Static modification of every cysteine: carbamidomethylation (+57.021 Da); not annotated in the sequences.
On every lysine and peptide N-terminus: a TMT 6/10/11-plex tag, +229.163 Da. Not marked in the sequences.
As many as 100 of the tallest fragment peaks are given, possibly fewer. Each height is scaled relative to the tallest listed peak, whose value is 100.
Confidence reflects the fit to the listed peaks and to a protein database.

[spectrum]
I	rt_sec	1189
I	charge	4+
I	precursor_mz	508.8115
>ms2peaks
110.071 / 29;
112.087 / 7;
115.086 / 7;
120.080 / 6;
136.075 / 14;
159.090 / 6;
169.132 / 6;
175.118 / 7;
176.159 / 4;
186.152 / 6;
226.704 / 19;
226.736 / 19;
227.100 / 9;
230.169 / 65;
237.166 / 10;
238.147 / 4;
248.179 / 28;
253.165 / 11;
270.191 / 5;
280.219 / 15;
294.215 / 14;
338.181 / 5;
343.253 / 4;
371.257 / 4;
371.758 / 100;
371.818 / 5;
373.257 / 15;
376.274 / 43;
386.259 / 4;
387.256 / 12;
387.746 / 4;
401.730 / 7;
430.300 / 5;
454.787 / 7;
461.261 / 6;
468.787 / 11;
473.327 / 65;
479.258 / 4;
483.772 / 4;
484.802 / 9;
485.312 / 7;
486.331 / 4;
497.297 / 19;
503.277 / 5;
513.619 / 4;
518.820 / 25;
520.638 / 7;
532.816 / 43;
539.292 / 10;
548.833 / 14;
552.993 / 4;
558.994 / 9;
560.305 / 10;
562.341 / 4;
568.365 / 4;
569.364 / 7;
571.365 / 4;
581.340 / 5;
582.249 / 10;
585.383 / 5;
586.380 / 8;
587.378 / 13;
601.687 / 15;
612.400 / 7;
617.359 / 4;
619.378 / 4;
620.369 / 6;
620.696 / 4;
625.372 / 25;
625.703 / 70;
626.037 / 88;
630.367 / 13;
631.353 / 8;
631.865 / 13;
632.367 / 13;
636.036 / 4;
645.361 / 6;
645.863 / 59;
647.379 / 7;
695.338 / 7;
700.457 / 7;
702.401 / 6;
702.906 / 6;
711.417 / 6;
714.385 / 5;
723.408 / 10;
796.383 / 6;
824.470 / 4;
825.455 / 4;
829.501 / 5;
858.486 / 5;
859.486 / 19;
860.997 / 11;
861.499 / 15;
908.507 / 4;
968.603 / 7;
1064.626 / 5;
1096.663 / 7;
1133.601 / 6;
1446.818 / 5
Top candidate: KWYGAPELRPK (0.99)
PTMs: only the fixed ones
Theoretical neutral mass: 2031.2238 Da
Matched intensity: 46%
Bonds covered: 10 of 10
Observed mass: 2031.217 Da
Order taken from the database: none
Fragment annotation: imm(R-NH3) (112.087), imm(Y) (136.075), imm(W) (159.090), intact tag (230.169), y2++ (237.166), y4+++ (248.179), b1++ (294.215), y4++ (371.758), y1 (376.274), b2++ (387.256), b3++ (468.787), y2 (473.327), y6++ (484.802), y6++ 13C (485.312), b4++ (497.297), b9+++ (520.638), b5++ (532.816), y8++ (548.833), b10+++ (552.993), b6++ (581.340), y3-NH3 (612.400), y9++ (630.367), b7++ (645.863), b8++ (702.401), b8++ 13C (702.906), y10++ (723.408), y6 (968.603), b5 (1064.626), y8 (1096.663)

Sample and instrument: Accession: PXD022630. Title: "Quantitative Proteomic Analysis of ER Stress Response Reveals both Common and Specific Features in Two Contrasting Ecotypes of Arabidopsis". The sample derives from Arabidopsis thaliana. Sample conditions: material: whole seedlings. Peptides were generated by digestion with trypsin. Setup: Q Exactive, HCD.